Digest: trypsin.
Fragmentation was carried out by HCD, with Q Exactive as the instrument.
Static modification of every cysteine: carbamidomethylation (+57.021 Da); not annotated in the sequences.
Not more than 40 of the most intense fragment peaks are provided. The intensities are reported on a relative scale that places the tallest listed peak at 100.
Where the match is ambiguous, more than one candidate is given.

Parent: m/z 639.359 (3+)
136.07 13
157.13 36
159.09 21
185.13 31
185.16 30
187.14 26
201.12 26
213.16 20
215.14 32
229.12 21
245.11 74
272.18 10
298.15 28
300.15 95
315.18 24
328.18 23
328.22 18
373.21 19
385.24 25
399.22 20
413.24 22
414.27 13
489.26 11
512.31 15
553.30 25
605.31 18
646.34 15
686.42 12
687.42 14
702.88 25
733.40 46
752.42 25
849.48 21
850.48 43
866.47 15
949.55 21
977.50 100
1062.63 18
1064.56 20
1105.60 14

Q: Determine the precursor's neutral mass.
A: 1915.055 Da. Working: subtract the proton mass 1.00728 from the m/z, then multiply by 3.

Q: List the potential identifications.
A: {"LADLVLWKPGFFGVKPE": 0.99}

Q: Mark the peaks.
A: y9 = 977.50; b3 = 300.15; y2 = 245.11; a2 = 157.13; b2 = 185.13; int LV-CO = 185.16; int DL-CO = 201.12; y12^2 = 702.88; y13^2 = 752.42; a4 = 385.24; y10^2 = 553.30; int WK = 315.18; int DLV = 328.18; b4 = 413.24; imm W = 159.09; int DL = 229.12; int LV = 213.16; int ADLV = 399.22; y3 = 373.21; int PGFFGV = 605.31; b5 = 512.31; y15^2 = 866.47; y11^2 = 646.34; y10 = 1105.60; y9^2 = 489.26

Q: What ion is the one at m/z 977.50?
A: For m/z 977.50, the assignment is y9: the last 9 residues (PGFFGVKPE), charge 1+.

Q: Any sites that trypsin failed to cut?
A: Count: 0.

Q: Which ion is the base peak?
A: Assignment for m/z 977.50: y9, i.e. the last 9 residues (PGFFGVKPE), charge 1+.